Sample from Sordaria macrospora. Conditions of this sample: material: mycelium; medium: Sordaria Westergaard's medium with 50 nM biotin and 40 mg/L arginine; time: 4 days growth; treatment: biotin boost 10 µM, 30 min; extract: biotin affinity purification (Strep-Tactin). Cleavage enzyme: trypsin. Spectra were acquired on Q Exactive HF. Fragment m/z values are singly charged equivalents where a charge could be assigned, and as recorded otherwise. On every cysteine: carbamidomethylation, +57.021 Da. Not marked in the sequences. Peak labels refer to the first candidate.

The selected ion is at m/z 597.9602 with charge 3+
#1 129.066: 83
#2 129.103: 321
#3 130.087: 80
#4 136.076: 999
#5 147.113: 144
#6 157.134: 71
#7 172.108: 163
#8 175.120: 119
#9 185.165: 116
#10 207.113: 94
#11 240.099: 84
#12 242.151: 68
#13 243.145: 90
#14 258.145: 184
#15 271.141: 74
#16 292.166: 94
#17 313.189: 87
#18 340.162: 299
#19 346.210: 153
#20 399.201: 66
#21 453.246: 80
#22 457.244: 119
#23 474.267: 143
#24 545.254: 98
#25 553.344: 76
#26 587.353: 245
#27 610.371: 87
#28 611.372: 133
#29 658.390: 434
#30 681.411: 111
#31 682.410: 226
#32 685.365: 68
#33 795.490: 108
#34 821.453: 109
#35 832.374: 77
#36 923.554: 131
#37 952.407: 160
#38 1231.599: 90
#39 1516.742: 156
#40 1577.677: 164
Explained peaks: 147.113 -> y1, 346.210 -> y3, 474.267 -> y4, 587.353 -> y5, 658.390 -> y6, 821.453 -> y7, 129.103 -> y1-H2O, 130.087 -> y1-NH3, 258.145 -> y2-NH3, 457.244 -> y4-NH3, 1516.742 -> y12-NH3, 240.099 -> b2-H2O, 952.407 -> b7-H2O, 242.151 -> internal LQ, 292.166 -> internal YK, 313.189 -> internal ALQ, 136.076 -> immonium Y
Best match: EQYKEEYYALQAQK isolated at M+1
Reliability: very likely, 90%
Modifications: none; Cleavages seen: 6 of 13; Observed mass: 1790.859 Da (M+1 peak)